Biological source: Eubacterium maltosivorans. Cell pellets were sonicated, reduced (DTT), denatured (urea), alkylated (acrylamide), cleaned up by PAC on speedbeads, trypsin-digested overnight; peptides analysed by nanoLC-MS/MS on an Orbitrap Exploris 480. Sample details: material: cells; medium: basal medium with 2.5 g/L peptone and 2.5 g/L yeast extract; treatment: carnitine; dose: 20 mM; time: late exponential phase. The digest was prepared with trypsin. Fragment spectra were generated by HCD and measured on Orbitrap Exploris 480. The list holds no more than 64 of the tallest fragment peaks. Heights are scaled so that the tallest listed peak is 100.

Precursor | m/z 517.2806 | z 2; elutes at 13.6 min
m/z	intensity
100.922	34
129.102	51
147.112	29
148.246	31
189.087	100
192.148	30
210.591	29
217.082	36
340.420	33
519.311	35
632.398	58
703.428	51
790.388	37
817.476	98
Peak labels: 147.11 y1 +K; 519.31 y5; 632.40 y6 +L; 703.43 y7 +A; 817.48 y8 +N; 217.08 b2 +SE; 129.10 y1-H2O; 189.09 a2
Ranked matches:
1) SENALTGTLK: 0.99
Modified residues: none
Molecular formula: C43H76N12O17
Explained intensity: 70%
Cleavages seen: 5 of 9
Organism: Eubacterium maltosivorans
Observed mass: 1032.547 Da
Order taken from the database: S1-E2, T6-L9